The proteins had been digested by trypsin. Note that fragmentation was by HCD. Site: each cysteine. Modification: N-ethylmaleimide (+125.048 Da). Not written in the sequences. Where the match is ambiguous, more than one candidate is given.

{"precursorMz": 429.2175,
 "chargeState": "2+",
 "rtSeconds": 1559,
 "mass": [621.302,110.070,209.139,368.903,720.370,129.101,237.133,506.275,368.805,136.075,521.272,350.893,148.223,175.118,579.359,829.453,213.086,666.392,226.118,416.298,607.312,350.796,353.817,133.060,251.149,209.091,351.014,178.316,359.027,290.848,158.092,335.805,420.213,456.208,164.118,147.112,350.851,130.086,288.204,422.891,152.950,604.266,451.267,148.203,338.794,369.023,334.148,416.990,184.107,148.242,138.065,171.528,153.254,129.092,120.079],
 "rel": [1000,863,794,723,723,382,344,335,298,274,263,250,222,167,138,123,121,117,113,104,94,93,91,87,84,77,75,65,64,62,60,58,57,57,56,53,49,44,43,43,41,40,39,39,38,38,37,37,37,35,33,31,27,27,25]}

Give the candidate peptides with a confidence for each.
HVDMSIR - 98%

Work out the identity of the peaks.
imm H at 110.07 | y(1)-NH3 at 158.09 | y(1) at 175.12 | a(2) at 209.14 | b(2) at 237.13 | y(2) at 288.20 | b(3)-H2O at 334.15 | p-H2O++ at 420.21 | y(4) at 506.28 | y(5)-NH3 at 604.27 | y(5) at 621.30 | y(6) at 720.37

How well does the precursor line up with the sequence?
The theoretical value, m/z 429.2185, yields a relative error of -2.4 ppm.

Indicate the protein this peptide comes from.
RHTO0S04e12200g1_1 (RHTO0S_04e12200g, A0A061AX26, Rhodotorula toruloides), residues 40 to 46; it is shared, with other genes numbering 3.

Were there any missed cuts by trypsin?
Zero.

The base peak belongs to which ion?
Ion: y(5). m/z: 621.302. Corresponds to the last 5 residues (DMSIR), charge 1+.